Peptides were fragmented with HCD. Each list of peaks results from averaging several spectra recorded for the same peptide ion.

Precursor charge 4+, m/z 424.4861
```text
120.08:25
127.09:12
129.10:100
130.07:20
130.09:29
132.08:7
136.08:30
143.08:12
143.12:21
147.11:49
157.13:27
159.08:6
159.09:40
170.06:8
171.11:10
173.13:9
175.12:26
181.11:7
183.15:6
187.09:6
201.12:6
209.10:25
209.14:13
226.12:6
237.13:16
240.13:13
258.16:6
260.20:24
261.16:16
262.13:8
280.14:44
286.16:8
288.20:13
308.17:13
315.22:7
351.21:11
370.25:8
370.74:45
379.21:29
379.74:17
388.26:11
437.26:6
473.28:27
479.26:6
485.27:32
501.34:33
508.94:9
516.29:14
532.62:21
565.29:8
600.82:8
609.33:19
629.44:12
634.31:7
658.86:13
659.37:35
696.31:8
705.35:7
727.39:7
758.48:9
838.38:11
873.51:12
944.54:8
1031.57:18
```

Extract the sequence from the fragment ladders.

The precursor at m/z 424.4861, charge 4+, has a neutral mass of 1693.915 Da.

y series (read from the C-terminus; start 19.018, water plus a proton):
y1 147.11: +128.09 = K
y2 260.20: +113.09 = L/I
y3 388.26: +128.06 = Q
y4 501.34: +113.08 = L/I
y5 629.44: +128.10 = K
y6 758.48: +129.04 = E
y7 873.51: +115.03 = D
y8 944.54: +71.03 = A
y9 1031.57: +87.03 = S
Last y -> MH+ (whole peptide): 663.35 = a gap of unknown composition

In the b series, reading runs from the N-terminus and begins at a proton (1.007):
b2 171.11: +170.10 = a gap consistent with A + V, or G + L/I
b4 379.21: +208.10 = a gap consistent with A + H

From b 379.21, y 1031.57 and the neutral mass: 285.15 = a gap consistent with E + R, or V + W

These steps get as far as {170.10}{208.10}{285.15}SADEKLQLK, leaving the gaps open. Leu and Ile weigh the same, so both are written L.

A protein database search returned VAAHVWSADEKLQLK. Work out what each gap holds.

The gap of 170.10 is VA, calculated 170.106.
The gap of 208.10 is AH, calculated 208.096.
The gap of 285.15 is VW, calculated 285.148.
The whole peptide comes to 1693.915 Da, against 1693.915 measured.

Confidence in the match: 0.99
Peak labels: y1-H2O 129.10 | y1-NH3 130.09 | internal AA 143.08 | a2 143.12 | y1 147.11 | internal SA 159.08 | W immonium 159.09 | b2 171.11 | internal AH-CO 181.11 | internal AH 209.10 | internal HV-CO 209.14 | internal HV 237.13 | internal VW-CO 258.16 | y2 260.20 | internal AAH 280.14 | internal VW 286.16 | internal AHV 308.17 | y5^2+ 315.22 | a4 351.21 | y3-H2O 370.25 | y6-H2O^2+ 370.74 | b4 379.21 | y6^2+ 379.74 | y3 388.26 | y7^2+ 437.26 | y12^3+ 485.27 | y4 501.34 | y13^3+ 508.94 | y9^2+ 516.29 | y14^3+ 532.62 | y10-NH3^2+ 600.82 | y10^2+ 609.33 | y5 629.44 | y11^2+ 658.86 | y12^2+ 727.39 | y6 758.48 | y7 873.51 | y8 944.54 | y9 1031.57